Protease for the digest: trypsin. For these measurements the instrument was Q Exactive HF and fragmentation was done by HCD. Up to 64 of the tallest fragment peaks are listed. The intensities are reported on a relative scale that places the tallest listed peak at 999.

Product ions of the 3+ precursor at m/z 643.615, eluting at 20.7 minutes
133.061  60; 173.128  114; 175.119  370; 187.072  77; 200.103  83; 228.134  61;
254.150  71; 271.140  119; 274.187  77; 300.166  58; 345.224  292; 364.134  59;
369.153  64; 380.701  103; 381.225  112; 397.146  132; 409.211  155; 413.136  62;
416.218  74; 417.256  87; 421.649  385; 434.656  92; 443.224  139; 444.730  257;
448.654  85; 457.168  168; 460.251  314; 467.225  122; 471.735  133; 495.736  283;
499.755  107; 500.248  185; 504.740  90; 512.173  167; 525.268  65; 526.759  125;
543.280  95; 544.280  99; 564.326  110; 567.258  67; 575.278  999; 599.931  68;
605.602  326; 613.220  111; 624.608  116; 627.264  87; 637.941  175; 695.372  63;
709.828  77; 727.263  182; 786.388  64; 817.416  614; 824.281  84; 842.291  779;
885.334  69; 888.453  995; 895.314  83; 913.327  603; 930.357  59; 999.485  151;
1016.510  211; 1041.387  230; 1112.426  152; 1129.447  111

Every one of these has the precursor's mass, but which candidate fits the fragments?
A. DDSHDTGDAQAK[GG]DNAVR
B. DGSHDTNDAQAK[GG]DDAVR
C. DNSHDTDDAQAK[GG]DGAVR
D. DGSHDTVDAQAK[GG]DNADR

B, that is, DGSHDTNDAQAK[GG]DDAVR. Matched b and y ions stand at 3 for A, 22 for B, 3 for C and 4 for D.

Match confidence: 99%
Marked peaks:
575.28,y5
888.45,y7
842.29,b8
817.42,y6
913.33,b9
421.65,b8++
175.12,y1
460.25,y4
345.22,y3
444.73,y7++
1041.39,b10
1016.51,y8
500.25,y8-NH3++
727.26,b7
637.94,precursor-NH3+++
457.17,b9++
512.17,b5
409.21,y6++
1112.43,b11
999.49,y8-NH3
443.22,y4-NH3
397.15,b4
271.14,int. AQA
613.22,b6
499.76,y8-H2O++
544.28,y9++
448.65,b9-NH3++
824.28,b8-H2O
895.31,b9-H2O
200.10,int. AQ
187.07,int. DA
274.19,y2
885.33,a9
369.15,a4
413.14,b8-NH3++
364.13,b7++